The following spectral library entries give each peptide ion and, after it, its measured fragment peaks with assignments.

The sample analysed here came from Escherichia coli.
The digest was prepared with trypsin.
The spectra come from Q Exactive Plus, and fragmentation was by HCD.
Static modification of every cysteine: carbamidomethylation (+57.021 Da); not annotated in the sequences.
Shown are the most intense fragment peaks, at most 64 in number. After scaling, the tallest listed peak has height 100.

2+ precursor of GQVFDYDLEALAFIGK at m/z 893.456
  129.07 (8)
  129.10 (6) = y1-H2O
  130.09 (2) = y1-NH3
  136.08 (3) = Y immonium
  141.07 (5)
  147.11 (3) = y1
  152.03 (8)
  158.09 (2) = a2
  169.06 (35) = b2-NH3
  186.09 (100) = b2
  186.12 (5) = y2-H2O
  204.13 (26) = y2
  219.15 (8) = internal VF-CO
  240.13 (4)
  243.13 (1) = internal LE
  247.14 (4) = internal VF
  257.16 (2) = a3
  263.10 (3) = internal FD
  268.13 (2) = b3-NH3
  279.10 (2) = internal DY
  285.16 (41) = b3
  288.13 (1)
  317.22 (15) = y3
  332.20 (2) = internal LAF
  333.15 (2)
  349.15 (2)
  362.17 (9) = internal VFD
  387.20 (4)
  394.12 (2) = internal DYD
  403.24 (2)
  404.23 (2) = a4
  429.20 (2) = internal DLEA
  432.22 (3) = b4
  464.29 (21) = y4
  484.22 (1)
  512.21 (2)
  529.24 (2) = b5-H2O
  535.32 (17) = y5
  541.19 (3) = internal FDYD
  547.25 (2) = b5
  613.32 (3)
  640.26 (2)
  645.36 (2)
  648.41 (9) = y6
  707.29 (2)
  710.31 (2) = b6
  719.44 (12) = y7
  760.39 (3)
  776.38 (2)
  820.38 (2)
  848.49 (13) = y8
  854.35 (2)
  891.41 (4)
  923.44 (2)
  961.57 (11) = y9
  967.44 (2)
  1038.48 (6)
  1076.60 (18) = y10
  1138.51 (2) = b10
  1185.54 (2)
  1239.66 (16) = y11
  1354.69 (23) = y12
  1501.75 (26) = y13
  1600.82 (7) = y14
Match confidence: very strong

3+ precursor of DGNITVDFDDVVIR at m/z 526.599
  110.07 (21)
  114.36 (6)
  115.88 (5)
  120.07 (6)
  120.08 (100) = F immonium
  129.10 (41)
  136.08 (11)
  169.13 (7)
  171.11 (6)
  173.13 (46) = internal TV-CO
  175.12 (28) = y1
  185.16 (7)
  187.11 (8)
  201.12 (19) = internal TV
  221.13 (7)
  235.11 (22) = internal DF-CO
  249.12 (10)
  263.10 (10) = internal DF
  287.10 (32) = b3
  288.20 (26) = y2
  310.12 (24)
  316.15 (9) = internal TVD
  331.21 (6)
  338.25 (8)
  355.17 (12)
  375.16 (7)
  378.13 (7) = internal DFD
  387.27 (70) = y3
  409.28 (67)
  438.18 (13)
  469.21 (6)
  486.34 (29) = y4
  509.37 (29)
  601.37 (41) = y5
  683.36 (6)
  709.26 (8)
  716.39 (28) = y6
  863.47 (22) = y7
  1099.00 (8)
  1600.77 (7)
Match confidence: very strong

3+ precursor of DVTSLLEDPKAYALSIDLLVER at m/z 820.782
  171.08 (7)
  173.13 (17) = internal VT-CO
  175.12 (19) = y1
  187.11 (85) = a2
  201.12 (15) = internal VT
  215.10 (36) = b2
  226.16 (21) = internal PK
  229.12 (8) = internal ID
  284.16 (14) = internal TSL-H2O
  297.19 (7) = internal PKA
  298.14 (11) = b3-H2O
  302.17 (6) = internal TSL
  304.16 (16) = y2
  316.15 (24) = b3
  342.20 (7) = internal IDL
  367.16 (21)
  385.17 (33) = b4-H2O
  403.18 (6) = b4
  403.23 (36) = y3
  429.23 (6) = internal LSID
  470.26 (6)
  480.25 (7)
  488.27 (6)
  498.26 (35) = b5-H2O
  516.32 (31)
  531.29 (17) = internal PKAYA
  611.34 (6) = b6-H2O
  629.40 (44) = y5
  644.38 (17) = internal PKAYAL
  646.32 (11)
  659.32 (8)
  702.36 (8) = b13²⁺
  731.41 (7)
  744.43 (90) = y6
  758.39 (6) = b7
  759.40 (10)
  794.46 (57) = y14²⁺
  796.42 (23)
  857.51 (46) = y7
  888.45 (10)
  911.45 (7)
  916.49 (9) = y16²⁺
  917.96 (6)
  926.96 (21)
  944.54 (100) = y8
  959.52 (7)
  973.03 (26) = y17²⁺
  983.50 (7)
  1001.53 (8)
  1025.50 (9)
  1029.58 (12) = y18²⁺
  1057.62 (28) = y9
  1073.10 (18) = y19²⁺
  1114.60 (6)
  1123.62 (27) = y20²⁺
  1128.66 (24) = y10
  1138.58 (7)
  1169.60 (12) = b11
  1291.73 (19) = y11
  1332.67 (8) = b12
  1362.76 (19) = y12
  1403.71 (20) = b13
  1585.81 (8) = b15-H2O
  1587.90 (9) = y14
Match confidence: very strong

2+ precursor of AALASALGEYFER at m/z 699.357
  96.82 (8)
  101.07 (10)
  102.06 (5) = E immonium
  115.09 (7) = a2
  120.08 (17) = F immonium
  129.10 (15)
  136.04 (4)
  136.08 (11) = Y immonium
  143.08 (16) = b2
  143.12 (5)
  147.11 (5)
  154.05 (5)
  157.13 (9) = internal AL-CO
  159.08 (5) = internal AS
  169.10 (4)
  175.12 (21) = y1
  183.15 (5)
  185.13 (9) = internal AL
  201.12 (5)
  211.14 (17)
  212.10 (10) = internal ASA-H2O
  214.12 (6)
  215.14 (4)
  228.14 (5)
  230.11 (4) = internal ASA
  235.07 (8)
  244.09 (7)
  256.17 (52) = b3
  282.18 (5)
  283.14 (16)
  299.21 (7) = a4
  301.15 (5)
  325.19 (12)
  327.20 (15) = b4
  343.20 (7) = internal ALAS
  354.18 (7)
  369.21 (6)
  396.22 (28) = b5-H2O
  414.23 (7) = b5
  451.23 (5) = y3
  467.26 (14) = b6-H2O
  485.27 (14) = b6
  509.31 (5)
  522.26 (5)
  593.31 (6)
  614.30 (17) = y4
  635.33 (10)
  721.36 (6)
  722.36 (6)
  743.34 (11) = y5
  797.93 (4)
  800.36 (100) = y6
  913.44 (56) = y7
  916.47 (5)
  917.50 (9)
  918.50 (10)
  919.50 (13)
  934.48 (5)
  935.49 (7)
  984.48 (31) = y8
  1034.52 (4)
  1053.49 (4)
  1071.51 (66) = y9
  1142.55 (34) = y10
Match confidence: very strong

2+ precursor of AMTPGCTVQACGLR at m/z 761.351
  110.35 (3)
  127.09 (18) = internal PG-CO
  129.10 (5)
  147.11 (4)
  155.08 (5) = internal PG
  175.09 (30) = a2
  175.12 (20) = y1
  181.10 (4) = internal TP-H2O
  187.11 (8)
  199.11 (3) = internal TP
  203.08 (42) = b2
  233.10 (4) = internal MT
  238.12 (6)
  271.18 (5) = y2-NH3
  272.17 (3)
  283.14 (4)
  304.13 (22) = b3
  315.11 (18) = internal PGC
  345.23 (7) = y3
  370.25 (4)
  398.15 (4)
  403.39 (3)
  415.99 (3)
  416.16 (5) = internal TPGC
  417.13 (3)
  438.01 (3)
  463.94 (4)
  481.27 (5)
  497.22 (7)
  505.26 (17) = y4
  555.28 (4)
  576.29 (25) = y5
  609.79 (100) = y11²⁺
  631.88 (3)
  651.81 (5)
  660.31 (20) = y12²⁺
  704.35 (40) = y6
  726.36 (3)
  803.42 (21) = y7
  904.47 (35) = y8
  914.63 (4)
  925.45 (11)
  1024.51 (5)
  1064.49 (15) = y9
  1121.51 (25) = y10
  1125.56 (7)
  1218.57 (64) = y11
  1224.63 (6)
Match confidence: very strong

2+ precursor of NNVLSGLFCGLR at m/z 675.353
  96.82 (5)
  101.05 (1)
  101.05 (4)
  110.07 (4)
  113.62 (4)
  120.08 (6) = F immonium
  129.10 (3)
  130.07 (3)
  136.08 (3)
  142.06 (1)
  143.12 (3) = internal GL-CO
  159.09 (3)
  167.05 (2)
  169.13 (3)
  170.06 (2)
  171.11 (3) = internal GL
  175.12 (10) = y1
  184.07 (10)
  185.17 (3) = internal VL-CO
  186.12 (4) = internal NV-CO
  195.04 (5)
  201.10 (5) = a2
  201.12 (3) = internal LS
  211.08 (4) = b2-H2O
  212.07 (18) = b2-NH3
  213.16 (3) = internal VL
  214.12 (3) = internal NV
  228.13 (4)
  229.09 (100) = b2
  252.11 (1)
  266.11 (2)
  269.13 (4)
  283.14 (6)
  288.20 (1) = y2
  293.13 (1)
  294.11 (1)
  300.17 (6) = a3
  310.15 (4) = b3-H2O
  311.13 (13) = b3-NH3
  328.16 (74) = b3
  345.22 (5) = y3
  396.23 (4)
  408.22 (1)
  424.22 (3) = b4-NH3
  441.25 (4) = b4
  504.28 (3)
  505.25 (7) = y4
  528.27 (1) = b5
  551.24 (1)
  597.31 (3)
  612.24 (3)
  619.30 (4)
  629.23 (2)
  652.32 (16) = y5
  765.40 (6) = y6
  815.42 (10)
  822.43 (34) = y7
  857.36 (1)
  891.44 (1)
  909.46 (77) = y8
  1004.53 (1) = y9-H2O
  1022.54 (79) = y9
  1032.53 (1)
  1121.61 (16) = y10
Match confidence: very strong